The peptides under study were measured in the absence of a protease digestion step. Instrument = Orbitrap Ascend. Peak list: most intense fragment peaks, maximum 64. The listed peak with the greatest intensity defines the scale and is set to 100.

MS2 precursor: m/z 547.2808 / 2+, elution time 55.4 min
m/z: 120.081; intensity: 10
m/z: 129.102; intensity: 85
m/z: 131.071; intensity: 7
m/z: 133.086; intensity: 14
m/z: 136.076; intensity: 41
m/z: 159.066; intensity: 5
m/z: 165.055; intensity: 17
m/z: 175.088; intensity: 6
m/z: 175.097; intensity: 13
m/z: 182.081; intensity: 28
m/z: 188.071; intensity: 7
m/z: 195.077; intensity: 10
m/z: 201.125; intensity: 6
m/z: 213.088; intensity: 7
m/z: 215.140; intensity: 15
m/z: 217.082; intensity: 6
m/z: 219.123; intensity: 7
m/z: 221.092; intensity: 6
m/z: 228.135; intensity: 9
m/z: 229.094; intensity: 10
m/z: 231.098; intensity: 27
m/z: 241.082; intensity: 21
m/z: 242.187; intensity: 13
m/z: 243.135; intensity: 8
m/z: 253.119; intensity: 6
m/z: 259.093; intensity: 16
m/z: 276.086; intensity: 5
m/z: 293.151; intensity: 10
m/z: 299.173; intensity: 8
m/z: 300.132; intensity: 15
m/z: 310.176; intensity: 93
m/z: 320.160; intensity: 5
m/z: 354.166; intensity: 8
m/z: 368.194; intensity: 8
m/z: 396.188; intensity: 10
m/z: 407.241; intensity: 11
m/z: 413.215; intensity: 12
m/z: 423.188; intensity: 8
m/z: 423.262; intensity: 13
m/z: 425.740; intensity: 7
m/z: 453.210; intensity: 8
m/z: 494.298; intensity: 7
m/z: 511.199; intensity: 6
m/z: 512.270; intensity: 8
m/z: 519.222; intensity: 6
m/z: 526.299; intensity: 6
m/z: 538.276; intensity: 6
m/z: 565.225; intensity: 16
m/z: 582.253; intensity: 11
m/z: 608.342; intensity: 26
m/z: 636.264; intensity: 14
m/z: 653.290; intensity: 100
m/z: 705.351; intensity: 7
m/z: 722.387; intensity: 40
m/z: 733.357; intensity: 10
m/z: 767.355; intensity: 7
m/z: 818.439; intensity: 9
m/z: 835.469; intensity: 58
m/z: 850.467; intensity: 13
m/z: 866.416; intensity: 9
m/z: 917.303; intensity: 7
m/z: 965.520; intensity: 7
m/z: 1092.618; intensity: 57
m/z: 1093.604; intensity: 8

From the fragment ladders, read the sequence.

In neutral form, the 2+ precursor at m/z 547.2808 has a mass of 1092.547 Da.

y series, reading in from the C-terminus, initial value water plus a proton (19.018):
y1 182.081: +163.063 = Y
y2 310.176: +128.095 = K
y3 423.262: +113.086 = L/I
y4 494.298: +71.036 = A
y5 608.342: +114.044 = N
y6 722.387: +114.045 = N
y7 835.469: +113.082 = L/I
Delta mass, final y ion to intact peptide (MH+): 258.09 = maybe E + E

Reading, N- to C-terminus: <258.09>LNNALKY (unresolved stretches are given as masses). Each L may be isoleucine.

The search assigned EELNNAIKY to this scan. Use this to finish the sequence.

258.09 = EE (calculated 258.085)
The peptide's calculated mass is 1092.545 Da.

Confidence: 0.99
Fragment assignments: imm. Y = 136.076; y1 = 182.081; internal EL-28 = 215.140; internal LN = 228.135; internal NN = 229.094; a2 = 231.098; b2-18 = 241.082; internal IK = 242.187; internal EL = 243.135; b2 = 259.093; y2-17 = 293.151; internal NAI = 299.173; internal NNA = 300.132; y2 = 310.176; b3-18 = 354.166; internal LNNA = 413.215; y3 = 423.262; y4 = 494.298; p-18^2+ = 538.276; b5-18 = 582.253; y5 = 608.342; b6-18 = 653.290; y6 = 722.387; b7-17 = 767.355; y7-17 = 818.439; y7 = 835.469